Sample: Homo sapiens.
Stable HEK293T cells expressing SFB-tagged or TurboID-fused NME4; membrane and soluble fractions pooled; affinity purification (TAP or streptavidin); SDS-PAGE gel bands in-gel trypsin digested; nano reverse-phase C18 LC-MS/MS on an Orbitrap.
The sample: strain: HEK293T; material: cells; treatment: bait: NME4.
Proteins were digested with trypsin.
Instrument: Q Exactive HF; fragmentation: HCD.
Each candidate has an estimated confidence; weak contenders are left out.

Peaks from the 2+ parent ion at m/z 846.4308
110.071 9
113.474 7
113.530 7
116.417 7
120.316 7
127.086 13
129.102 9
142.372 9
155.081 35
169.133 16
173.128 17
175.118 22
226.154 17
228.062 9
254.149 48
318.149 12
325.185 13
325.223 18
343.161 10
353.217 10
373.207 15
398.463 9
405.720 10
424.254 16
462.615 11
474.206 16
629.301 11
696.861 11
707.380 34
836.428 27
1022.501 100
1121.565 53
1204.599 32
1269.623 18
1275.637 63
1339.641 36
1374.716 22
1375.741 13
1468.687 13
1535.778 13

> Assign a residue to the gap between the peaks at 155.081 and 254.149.
The gap equals 99.068 and corresponds to valine (V), which has a residue mass of 99.068.

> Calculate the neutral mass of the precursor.
Applying (m/z − 1.00728) × 2 yields 1690.847 Da.

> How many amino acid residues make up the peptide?
It contains 15 residues.

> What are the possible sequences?
GPVVAM[Oxidation]VWEGYNVVR (confidence 0.99)

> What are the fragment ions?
[(127.086, "a2"), (155.081, "b2"), (175.118, "y1"), (226.154, "a3"), (254.149, "b3"), (318.149, "VAM[Oxidation] internal"), (325.223, "a4"), (353.217, "b4"), (424.254, "b5"), (707.380, "y6"), (836.428, "y7"), (1022.501, "y8"), (1121.565, "y9"), (1204.599, "y10-CH4SO"), (1275.637, "y11-CH4SO"), (1339.641, "y11"), (1374.716, "y12-CH4SO")]

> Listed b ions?
b2, b3, b4 and b5.

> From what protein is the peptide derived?
Nucleoside diphosphate kinase, mitochondrial (NME4, O00746), residues 104 to 118.

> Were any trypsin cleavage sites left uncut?
Zero.